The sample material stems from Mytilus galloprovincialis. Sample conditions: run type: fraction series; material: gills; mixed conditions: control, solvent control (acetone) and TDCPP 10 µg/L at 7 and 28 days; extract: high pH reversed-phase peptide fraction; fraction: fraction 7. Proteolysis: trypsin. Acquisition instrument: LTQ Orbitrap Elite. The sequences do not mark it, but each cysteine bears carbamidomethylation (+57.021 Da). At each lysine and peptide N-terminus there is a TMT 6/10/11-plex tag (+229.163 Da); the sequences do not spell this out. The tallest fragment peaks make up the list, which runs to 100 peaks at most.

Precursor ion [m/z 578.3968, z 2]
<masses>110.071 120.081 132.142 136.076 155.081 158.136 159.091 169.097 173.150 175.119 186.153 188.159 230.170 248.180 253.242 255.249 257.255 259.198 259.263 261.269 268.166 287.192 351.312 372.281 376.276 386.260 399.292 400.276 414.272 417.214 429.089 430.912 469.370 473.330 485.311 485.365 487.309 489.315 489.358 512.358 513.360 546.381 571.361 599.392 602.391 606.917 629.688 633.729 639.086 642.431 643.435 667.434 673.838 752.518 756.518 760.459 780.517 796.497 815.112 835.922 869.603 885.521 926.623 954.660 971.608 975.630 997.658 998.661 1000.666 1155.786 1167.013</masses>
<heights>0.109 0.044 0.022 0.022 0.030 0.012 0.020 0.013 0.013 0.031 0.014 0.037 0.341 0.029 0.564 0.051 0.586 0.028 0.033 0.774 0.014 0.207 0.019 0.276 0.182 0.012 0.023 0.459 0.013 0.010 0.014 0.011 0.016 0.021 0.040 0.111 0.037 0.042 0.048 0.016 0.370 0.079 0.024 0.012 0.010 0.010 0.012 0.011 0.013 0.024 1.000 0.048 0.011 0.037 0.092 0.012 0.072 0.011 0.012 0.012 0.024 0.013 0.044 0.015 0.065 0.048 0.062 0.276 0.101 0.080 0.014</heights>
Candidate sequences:
1. GIIPGIK (prob. 0.98)
Modified residues: only the fixed ones | Molecular formula: C49[13C]8H100N10[15N]2O12 | Explained intensity: 50% | Measured neutral mass: 1154.779 Da | Residues whose order the peaks leave open: none
Annotation: internal PG = 155.081, tag ion = 230.170, a1 = 259.198, internal IPG = 268.166, b1 = 287.192, a2 = 372.281, y1 = 376.276, b2 = 400.276, a3 = 485.365, y2 = 489.358, b3 = 513.360, y3 = 546.381, y4 = 643.435, b5 = 667.434, a6 = 752.518, y5 = 756.518, b6 = 780.517, y6 = 869.603, precursor = 1155.786